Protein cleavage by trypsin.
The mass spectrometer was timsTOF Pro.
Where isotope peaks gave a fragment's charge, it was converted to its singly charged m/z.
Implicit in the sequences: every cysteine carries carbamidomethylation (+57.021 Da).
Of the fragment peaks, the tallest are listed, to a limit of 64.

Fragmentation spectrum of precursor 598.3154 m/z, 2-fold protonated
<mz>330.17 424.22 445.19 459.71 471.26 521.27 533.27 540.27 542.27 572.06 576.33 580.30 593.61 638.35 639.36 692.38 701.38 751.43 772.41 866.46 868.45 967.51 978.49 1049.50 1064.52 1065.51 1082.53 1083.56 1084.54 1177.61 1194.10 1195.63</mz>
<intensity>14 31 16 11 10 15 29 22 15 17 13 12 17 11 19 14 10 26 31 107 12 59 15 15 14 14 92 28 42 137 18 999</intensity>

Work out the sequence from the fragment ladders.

A precursor at m/z 598.3154 with charge 2+ means a neutral mass of 1194.616 Da.

The y series is read from the C-terminus and starts from water plus a proton (19.018):
y(n) 424.22: +405.20 = residues left unassigned
y(n) 638.35: +214.13 = a mass that would fit L/I + T
y(n) 751.43: +113.08 = L/I
y(n) 866.46: +115.03 = D
y(n) 967.51: +101.05 = T
y(n) 1082.53: +115.02 = D
Delta (MH+ - last y): 113.09 = L/I

b series read N-terminus first; origin at a proton (1.007):
b(n) 330.17: +329.16 = residues left unassigned
b(n) 445.19: +115.02 = D
b(n) 772.41: +327.22 = residues left unassigned
b(n) 1049.50: +277.09 = a mass that would fit N + Y
From the last b ion to the whole peptide (MH+, less water): 128.11 = K

Result: LDTDL{214.13}{277.09}K, incomplete where a mass is shown. Read L as L or I.

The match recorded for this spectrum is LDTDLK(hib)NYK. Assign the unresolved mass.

- K(hib): calculated 214.132, observed 214.13
- NY: calculated 277.106, observed 277.09
The peptide's calculated mass is 1194.613 Da.

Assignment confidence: 0.90
Ion assignments: 330.17 is b3; 424.22 is y3; 445.19 is b4; 533.27 is y8-NH3^2; 540.27 is b5-H2O; 638.35 is y4; 751.43 is y5; 772.41 is b6; 866.46 is y6; 868.45 is b7-H2O; 967.51 is y7; 1049.50 is b8; 1064.52 is y8-H2O; 1065.51 is y8-NH3; 1082.53 is y8; 1195.63 is precursor